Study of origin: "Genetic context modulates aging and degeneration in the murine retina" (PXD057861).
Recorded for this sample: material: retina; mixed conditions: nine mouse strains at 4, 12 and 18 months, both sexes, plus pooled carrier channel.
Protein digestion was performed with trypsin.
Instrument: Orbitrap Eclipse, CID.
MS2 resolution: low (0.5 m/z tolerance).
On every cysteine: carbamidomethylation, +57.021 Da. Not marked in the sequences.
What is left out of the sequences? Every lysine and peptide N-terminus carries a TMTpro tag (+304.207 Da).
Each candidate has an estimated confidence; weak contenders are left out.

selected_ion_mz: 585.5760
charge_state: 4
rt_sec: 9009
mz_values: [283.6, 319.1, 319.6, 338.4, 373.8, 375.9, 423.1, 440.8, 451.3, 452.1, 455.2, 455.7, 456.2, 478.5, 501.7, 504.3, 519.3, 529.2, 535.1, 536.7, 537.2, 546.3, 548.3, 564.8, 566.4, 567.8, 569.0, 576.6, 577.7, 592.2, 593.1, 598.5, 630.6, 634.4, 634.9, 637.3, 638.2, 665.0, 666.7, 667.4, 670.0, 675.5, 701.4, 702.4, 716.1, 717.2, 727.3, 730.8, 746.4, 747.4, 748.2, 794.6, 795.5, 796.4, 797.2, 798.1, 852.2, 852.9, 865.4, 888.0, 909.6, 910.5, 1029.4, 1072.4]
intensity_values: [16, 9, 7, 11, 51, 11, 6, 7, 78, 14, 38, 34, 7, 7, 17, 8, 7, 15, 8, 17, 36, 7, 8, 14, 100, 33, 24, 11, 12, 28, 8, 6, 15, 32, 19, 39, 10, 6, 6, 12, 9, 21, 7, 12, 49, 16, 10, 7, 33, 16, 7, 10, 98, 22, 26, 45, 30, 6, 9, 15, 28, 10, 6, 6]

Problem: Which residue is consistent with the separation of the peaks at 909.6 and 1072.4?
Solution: The spacing of 162.8 matches tyrosine (Y), whose residue mass is 163.1.

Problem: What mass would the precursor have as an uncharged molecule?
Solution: Taking the proton mass 1.00728 off the m/z and then multiplying by 4 gives 2338.275 Da.

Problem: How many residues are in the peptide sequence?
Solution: Number of residues: 14.

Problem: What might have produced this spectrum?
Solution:
* LQEAYYIFQELADK, near certain, 99%

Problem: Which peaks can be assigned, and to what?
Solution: 375.9 = y4++ | 451.3 = y1 | 452.1 = y1 M+1 | 504.3 = y6++ | 546.3 = b2 | 548.3 = y2-H2O | 566.4 = y2 | 634.4 = y8++ | 637.3 = y3 | 638.2 = y3 M+1 | 675.5 = b3 | 716.1 = y9++ | 730.8 = b9++ | 746.4 = b4 | 747.4 = b4 M+1 | 795.5 = b10++ | 852.2 = b11++ | 909.6 = b5 | 910.5 = b5 M+1 | 1072.4 = b6

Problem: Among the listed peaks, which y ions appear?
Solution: y1, y2, y3, y4, y6, y8 and y9.

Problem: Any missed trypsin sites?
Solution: There are none.